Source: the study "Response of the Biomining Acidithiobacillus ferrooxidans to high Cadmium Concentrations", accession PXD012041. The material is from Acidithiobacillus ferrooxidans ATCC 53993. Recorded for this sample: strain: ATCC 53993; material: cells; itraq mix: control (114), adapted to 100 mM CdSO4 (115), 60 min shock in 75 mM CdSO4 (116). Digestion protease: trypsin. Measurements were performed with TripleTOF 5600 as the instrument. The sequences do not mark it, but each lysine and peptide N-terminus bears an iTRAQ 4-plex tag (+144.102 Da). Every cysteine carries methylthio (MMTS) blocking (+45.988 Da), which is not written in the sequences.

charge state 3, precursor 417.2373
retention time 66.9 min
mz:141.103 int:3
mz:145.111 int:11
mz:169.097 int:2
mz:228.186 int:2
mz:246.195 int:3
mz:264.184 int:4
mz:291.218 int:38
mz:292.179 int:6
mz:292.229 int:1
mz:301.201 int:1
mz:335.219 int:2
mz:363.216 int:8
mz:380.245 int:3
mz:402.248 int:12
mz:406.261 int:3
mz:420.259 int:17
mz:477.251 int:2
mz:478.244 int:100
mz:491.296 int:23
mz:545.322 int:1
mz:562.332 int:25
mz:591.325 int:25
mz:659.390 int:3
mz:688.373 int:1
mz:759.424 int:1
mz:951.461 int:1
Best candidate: FADLPAAEK
Reliability: 0.99
Mods: only the fixed ones; Formula: C52[13C]6H92N12[15N]2O16; Calculated mass: 1248.6958 Da; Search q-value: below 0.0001; From protein: Adenosylhomocysteinase (ahcY, A0A2W1K676); Residues: 405-413; Taxon: Acidithiobacillus ferrooxidans
Explained peaks: 478.244 b3, 291.218 y1, 562.332 y4, 591.325 b4, 491.296 y3, 420.259 y2, 402.248 y2-H2O, 145.111 tag ion, 363.216 b2, 292.179 b1, 264.184 a1, 141.103 internal PA-CO, 659.390 y5, 335.219 a2, 169.097 internal PA, 759.424 b6, 688.373 b5